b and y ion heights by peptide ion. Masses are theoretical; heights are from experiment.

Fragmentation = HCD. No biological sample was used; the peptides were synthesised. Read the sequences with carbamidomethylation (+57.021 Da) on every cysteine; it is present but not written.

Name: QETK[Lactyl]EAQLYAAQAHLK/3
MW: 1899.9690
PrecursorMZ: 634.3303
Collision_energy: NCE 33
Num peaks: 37
147.113 6 y1
258.108 7 b2
260.197 9 y2
280.140 1 b4^2
298.679 1 y5^2
334.198 6 y6^2
344.661 8 b5^2
359.156 6 b3
369.716 6 y7^2
380.180 16 b6^2
397.256 25 y3
444.209 5 b7^2
451.248 15 y8^2
468.293 22 y4
500.751 4 b8^2
507.790 2 y9^2
559.272 7 b4
571.819 1 y10^2
582.283 1 b9^2
596.352 18 y5
607.338 1 y11^2
667.389 61 y6
671.859 1 y12^2
688.315 23 b5
738.426 100 y7
759.352 16 b6
771.917 1 y13^2
821.397 1 b14^2
822.441 1 y14^2
887.411 23 b7
901.489 89 y8
1000.495 10 b8
1014.573 34 y9
1142.632 5 y10
1163.558 1 b9
1213.669 5 y11
1342.711 3 y12

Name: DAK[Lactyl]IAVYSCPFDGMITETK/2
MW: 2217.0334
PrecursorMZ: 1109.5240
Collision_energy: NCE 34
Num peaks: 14
147.113 2 y1
187.071 4 b2
248.160 9 y2
377.203 1 y3
387.187 100 b3
478.251 15 y4
500.271 19 b4
571.309 17 b5
591.335 8 y5
670.377 5 b6
722.375 2 y6
779.397 20 y7
894.424 6 y8
1138.545 23 y10

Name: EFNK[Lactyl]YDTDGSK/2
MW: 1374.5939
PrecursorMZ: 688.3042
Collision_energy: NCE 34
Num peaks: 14
147.113 10 y1
234.145 10 y2
277.118 8 b2
291.166 37 y3
391.161 3 b3
406.193 16 y4
493.227 5 y8^2
507.241 35 y5
550.249 2 y9^2
591.277 4 b4
622.268 62 y6
785.331 100 y7
985.447 29 y8
1099.490 29 y9

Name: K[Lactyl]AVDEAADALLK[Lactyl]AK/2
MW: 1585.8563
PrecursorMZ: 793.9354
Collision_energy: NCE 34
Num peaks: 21
147.113 14 y1
218.150 15 y2
272.160 100 b2
371.229 74 b3
418.266 49 y3
486.256 18 b4
531.350 32 y4
615.298 4 b5
644.434 16 y5
715.471 30 y6
757.373 2 b7
830.498 22 y7
872.400 4 b8
901.535 38 y8
943.437 3 b9
972.572 37 y9
1056.521 4 b10
1101.615 25 y10
1216.642 64 y11
1315.710 50 y12
1386.747 19 y13

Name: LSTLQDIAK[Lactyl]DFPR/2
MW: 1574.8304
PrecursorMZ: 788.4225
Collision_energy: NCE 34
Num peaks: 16
175.119 38 y1
201.123 16 b2
272.172 27 y2
302.171 16 b3
419.240 50 y3
534.267 18 y4
543.314 3 b5
658.341 3 b6
734.383 24 y5
805.420 81 y6
918.504 56 y7
1033.531 100 y8
1161.590 82 y9
1274.674 22 y10
1375.722 8 y11
1462.754 5 y12

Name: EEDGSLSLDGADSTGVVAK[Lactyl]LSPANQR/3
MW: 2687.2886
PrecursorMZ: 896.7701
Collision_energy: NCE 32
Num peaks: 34
175.119 20 y1
244.632 1 y4^2
259.092 5 b2
293.159 2 y5^2
303.178 5 y2
336.675 1 y6^2
374.119 2 b3
417.220 7 y3
431.141 1 b4
488.258 10 y4
493.275 6 y8^2
518.173 1 b5
528.793 1 y9^2
585.310 94 y5
631.257 11 b6
672.342 100 y6
718.289 6 b7
785.426 64 y7
831.373 1 b8
946.400 2 b9
985.543 21 y8
1003.421 1 b10
1056.580 37 y9
1074.459 4 b11
1155.648 21 y10
1189.485 1 b12
1311.738 5 y12
1377.565 1 b14
1412.786 1 y13
1434.587 3 b15
1533.655 6 b16
1614.845 1 y15
1632.724 4 b17
1703.761 1 b18

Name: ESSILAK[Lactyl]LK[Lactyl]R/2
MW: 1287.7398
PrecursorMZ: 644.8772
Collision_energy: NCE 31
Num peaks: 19
175.119 24 y1
217.082 8 b2
304.114 18 b3
375.235 17 y2
380.240 3 y5^2
417.198 6 b4
436.782 7 y6^2
488.319 30 y3
493.324 1 y7^2
530.282 2 b5
536.840 1 y8^2
688.435 43 y4
759.472 100 y5
801.435 1 b7
872.556 88 y6
914.519 1 b8
985.640 10 y7
1072.672 14 y8
1159.704 1 y9

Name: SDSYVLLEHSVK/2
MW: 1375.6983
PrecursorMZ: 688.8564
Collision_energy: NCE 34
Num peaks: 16
147.113 64 y1
203.066 47 b2
246.181 8 y2
290.098 68 b3
333.213 11 y3
453.162 11 b4
470.272 43 y4
552.230 19 b5
587.827 13 y10^2
599.315 38 y5
615.804 16 b11^2
712.399 60 y6
825.483 100 y7
924.551 74 y8
1087.615 14 y9
1174.647 14 y10

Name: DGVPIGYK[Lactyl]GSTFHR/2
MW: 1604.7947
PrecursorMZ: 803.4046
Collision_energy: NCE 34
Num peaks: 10
173.056 6 b2
175.119 100 y1
272.124 21 b3
312.178 7 y2
369.177 10 b4
560.294 6 y4
704.347 22 y6
904.464 17 y7
1067.527 43 y8
1124.548 24 y9

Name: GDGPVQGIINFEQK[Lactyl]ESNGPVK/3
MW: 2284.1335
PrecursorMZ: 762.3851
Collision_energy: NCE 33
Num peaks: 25
147.113 22 y1
173.056 2 b2
230.077 2 b3
327.130 4 b4
343.234 12 y3
400.255 21 y4
426.198 11 b5
465.748 7 y8^2
514.298 8 y5
554.257 53 b6
594.299 2 y10^2
601.330 42 y6
611.278 4 b7
724.362 15 b8
730.373 51 y7
837.446 25 b9
930.479 100 y16^2
930.489 100 y8
951.489 11 b10
1028.539 7 y18^2
1058.548 27 y9
1187.590 17 y10
1334.659 5 y11
1355.659 5 b13
1448.702 4 y12